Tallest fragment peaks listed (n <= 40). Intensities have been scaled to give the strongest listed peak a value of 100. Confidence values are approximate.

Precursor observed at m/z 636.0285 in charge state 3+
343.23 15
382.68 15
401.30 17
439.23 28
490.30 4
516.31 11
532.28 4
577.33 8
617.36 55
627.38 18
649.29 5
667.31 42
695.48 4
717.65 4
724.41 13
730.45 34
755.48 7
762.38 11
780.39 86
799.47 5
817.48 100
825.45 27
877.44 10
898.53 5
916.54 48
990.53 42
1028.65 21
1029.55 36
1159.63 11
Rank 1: LATEHDIPIVSLTDLIR
Est. probability: 0.99
Lower-ranked matches: none found
PTMs: none | Error: +3.4 ppm | Share of listed intensity explained: 73% | Backbone bonds with an ion: 9 of 16 | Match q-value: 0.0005 | Precursor neutral mass: 1905.064 Da
What each peak is:
343.23 15 unknown
382.68 15 unknown
401.30 17 y3
439.23 28 b8^2
490.30 4 unknown
516.31 11 y4
532.28 4 unknown
577.33 8 unknown
617.36 55 y5
627.38 18 unknown
649.29 5 b6-H2O
667.31 42 b6
695.48 4 unknown
717.65 4 unknown
724.41 13 unknown
730.45 34 y6
755.48 7 unknown
762.38 11 b7-H2O
780.39 86 b7
799.47 5 y7-H2O
817.48 100 y7
825.45 27 unknown
877.44 10 b8
898.53 5 y8-H2O
916.54 48 y8
990.53 42 b9
1028.65 21 unknown
1029.55 36 unknown
1159.63 11 unknown
Likely interfering peptide: ELGFTFSFPVK/2 at m/z 636.34, with y4 490.30, y6 724.41, y7 825.45, y9 1029.55

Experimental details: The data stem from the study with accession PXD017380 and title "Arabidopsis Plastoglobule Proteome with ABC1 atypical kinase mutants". The sample originates from Arabidopsis thaliana. Sample conditions: strain: Col-0; time: 2.5 weeks growth; medium: soil, 16 hour photoperiod. Proteolysis was carried out with trypsin. Instrument | Q Exactive.